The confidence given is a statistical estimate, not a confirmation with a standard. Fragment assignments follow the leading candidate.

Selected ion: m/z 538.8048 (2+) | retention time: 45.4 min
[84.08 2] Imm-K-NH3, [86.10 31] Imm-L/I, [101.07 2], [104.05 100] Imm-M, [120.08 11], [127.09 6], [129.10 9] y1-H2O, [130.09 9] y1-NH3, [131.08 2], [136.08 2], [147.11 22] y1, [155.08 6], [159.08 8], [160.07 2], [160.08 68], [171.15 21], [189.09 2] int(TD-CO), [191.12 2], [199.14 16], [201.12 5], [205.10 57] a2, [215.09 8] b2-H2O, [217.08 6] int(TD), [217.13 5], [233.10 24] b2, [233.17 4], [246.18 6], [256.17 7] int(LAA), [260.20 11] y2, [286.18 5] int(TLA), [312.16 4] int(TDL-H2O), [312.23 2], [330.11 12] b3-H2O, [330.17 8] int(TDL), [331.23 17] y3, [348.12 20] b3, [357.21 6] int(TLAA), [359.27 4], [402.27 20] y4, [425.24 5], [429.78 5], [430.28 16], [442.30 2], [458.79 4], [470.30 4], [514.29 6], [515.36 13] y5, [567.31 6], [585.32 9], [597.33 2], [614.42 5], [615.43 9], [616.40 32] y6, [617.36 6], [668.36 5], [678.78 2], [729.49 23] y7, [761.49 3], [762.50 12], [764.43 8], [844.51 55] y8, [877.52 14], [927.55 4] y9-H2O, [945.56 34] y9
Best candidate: MTDLTLAALK (very strong, 99%)
Modified residues: none; Molecular formula: C47H85N11O15S; Theoretical neutral mass: 1075.5947 Da; Precursor mass error: +0.3 ppm; Intensity explained: 65%; Bonds covered: 9 of 9; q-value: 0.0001; Protein match: Orotate phosphoribosyltransferase (pyrE, Q55574); Protein positions: 1-10; Organism: Synechocystis sp.; Neutral mass: 1075.595 Da

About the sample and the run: organism=Synechocystis sp. PCC 6803 substr. GT-I. Sample details: strain: PCC 6803 substrain GT-I; material: cells; medium: BG-11; setting: turbidostat photobioreactor, artificial day-night light regime, 7% CO2. Proteins were digested with trypsin. Fragmentation: HCD; instrument: Q Exactive HF.